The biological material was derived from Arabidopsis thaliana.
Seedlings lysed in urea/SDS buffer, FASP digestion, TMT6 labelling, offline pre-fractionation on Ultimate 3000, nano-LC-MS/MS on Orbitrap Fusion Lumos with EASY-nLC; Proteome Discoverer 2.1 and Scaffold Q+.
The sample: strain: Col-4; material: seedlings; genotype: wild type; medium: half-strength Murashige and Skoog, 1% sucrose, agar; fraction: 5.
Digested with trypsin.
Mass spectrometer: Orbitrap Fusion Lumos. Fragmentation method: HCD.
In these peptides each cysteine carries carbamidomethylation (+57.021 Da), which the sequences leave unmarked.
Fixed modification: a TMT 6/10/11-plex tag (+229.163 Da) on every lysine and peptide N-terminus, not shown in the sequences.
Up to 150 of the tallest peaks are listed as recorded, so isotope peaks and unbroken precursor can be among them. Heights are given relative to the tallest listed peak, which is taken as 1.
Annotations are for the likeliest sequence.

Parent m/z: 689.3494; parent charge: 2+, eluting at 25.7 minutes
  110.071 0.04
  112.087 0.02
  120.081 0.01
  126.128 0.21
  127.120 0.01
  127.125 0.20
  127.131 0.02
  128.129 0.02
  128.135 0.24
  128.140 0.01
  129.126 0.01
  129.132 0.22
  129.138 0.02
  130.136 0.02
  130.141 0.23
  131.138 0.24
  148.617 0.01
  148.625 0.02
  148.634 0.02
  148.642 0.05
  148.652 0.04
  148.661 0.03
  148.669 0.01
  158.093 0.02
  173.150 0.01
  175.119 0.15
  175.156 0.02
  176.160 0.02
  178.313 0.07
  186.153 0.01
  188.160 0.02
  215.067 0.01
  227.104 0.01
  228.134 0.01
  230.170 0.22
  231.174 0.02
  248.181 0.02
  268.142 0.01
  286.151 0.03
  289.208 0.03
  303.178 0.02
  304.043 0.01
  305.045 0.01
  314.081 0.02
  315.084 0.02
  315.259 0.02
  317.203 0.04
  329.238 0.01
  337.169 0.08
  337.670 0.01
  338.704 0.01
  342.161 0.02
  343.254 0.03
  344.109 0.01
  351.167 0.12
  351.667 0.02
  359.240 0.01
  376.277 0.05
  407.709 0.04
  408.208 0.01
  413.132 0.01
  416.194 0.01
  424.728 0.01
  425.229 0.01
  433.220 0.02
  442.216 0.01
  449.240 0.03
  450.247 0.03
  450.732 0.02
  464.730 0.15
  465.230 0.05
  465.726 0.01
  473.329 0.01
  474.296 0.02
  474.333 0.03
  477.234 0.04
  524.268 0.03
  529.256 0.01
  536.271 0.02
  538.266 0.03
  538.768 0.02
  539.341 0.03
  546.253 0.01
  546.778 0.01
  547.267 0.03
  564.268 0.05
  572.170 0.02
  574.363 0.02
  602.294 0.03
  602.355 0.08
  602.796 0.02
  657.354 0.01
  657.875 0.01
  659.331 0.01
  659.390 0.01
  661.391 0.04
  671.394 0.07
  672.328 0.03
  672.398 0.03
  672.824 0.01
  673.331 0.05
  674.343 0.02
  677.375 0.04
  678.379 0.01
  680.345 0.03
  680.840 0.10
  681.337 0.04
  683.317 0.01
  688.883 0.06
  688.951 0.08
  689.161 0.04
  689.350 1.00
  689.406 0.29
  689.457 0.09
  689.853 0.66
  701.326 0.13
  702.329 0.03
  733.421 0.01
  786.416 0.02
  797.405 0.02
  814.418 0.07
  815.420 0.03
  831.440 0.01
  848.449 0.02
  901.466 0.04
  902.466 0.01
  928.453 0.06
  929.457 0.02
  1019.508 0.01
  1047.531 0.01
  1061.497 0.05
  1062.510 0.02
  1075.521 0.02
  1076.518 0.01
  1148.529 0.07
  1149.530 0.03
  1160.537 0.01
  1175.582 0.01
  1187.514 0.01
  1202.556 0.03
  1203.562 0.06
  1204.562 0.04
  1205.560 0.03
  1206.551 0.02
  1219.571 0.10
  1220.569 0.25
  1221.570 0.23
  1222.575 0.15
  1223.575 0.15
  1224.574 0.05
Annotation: [(175.119, "y1"), (303.178, "y2"), (450.247, "y3"), (677.375, "y5"), (901.466, "y7"), (1061.497, "y8"), (317.203, "b1"), (477.234, "b2"), (564.268, "b3"), (701.326, "b4"), (351.167, "b4++"), (814.418, "b5"), (407.709, "b5++"), (928.453, "b6"), (464.730, "b6++"), (1075.521, "b7"), (538.266, "b7++"), (602.294, "b8++"), (158.093, "y1-NH3"), (286.151, "y2-NH3"), (433.220, "y3-NH3"), (547.267, "y4-NH3"), (797.405, "y6-NH3"), (546.253, "b3-H2O"), (683.317, "b4-H2O"), (342.161, "b4-H2O++"), (529.256, "b7-H2O++"), (289.208, "a1"), (449.240, "a2"), (536.271, "a3"), (673.331, "a4"), (786.416, "a5"), (1047.531, "a7"), (680.345, "p-H2O++"), (680.840, "p-NH3++"), (689.350, "p++"), (228.134, "int(LN)"), (110.071, "imm(H)"), (112.087, "imm(R-NH3)"), (120.081, "imm(F)"), (230.170, "tag ion"), (126.128, "reporter"), (127.120, "reporter"), (127.125, "reporter"), (127.131, "reporter"), (128.129, "reporter"), (128.135, "reporter"), (128.140, "reporter"), (129.126, "reporter"), (129.132, "reporter"), (129.138, "reporter"), (130.136, "reporter"), (130.141, "reporter"), (131.138, "reporter"), (231.174, "tag ion M+1"), (351.667, "b4++ M+1"), (408.208, "b5++ M+1"), (465.230, "b6++ M+1"), (538.768, "b7++ M+1"), (602.796, "b8++ M+1"), (678.379, "y5 M+1"), (681.337, "p-NH3++ M+1"), (689.853, "p++ M+1"), (702.329, "b4 M+1"), (815.420, "b5 M+1"), (902.466, "y7 M+1"), (929.457, "b6 M+1"), (1076.518, "b7 M+1")]
Possible peptides:
- SCSHLNFQR | secure, 99%
Modifications: only the fixed ones; Calculated monoisotopic mass: 1376.6822 Da; Share of listed intensity explained: 62%; Bond coverage: 8 of 8; Precursor neutral mass: 1376.684 Da; Order not fixed by the main ion series: none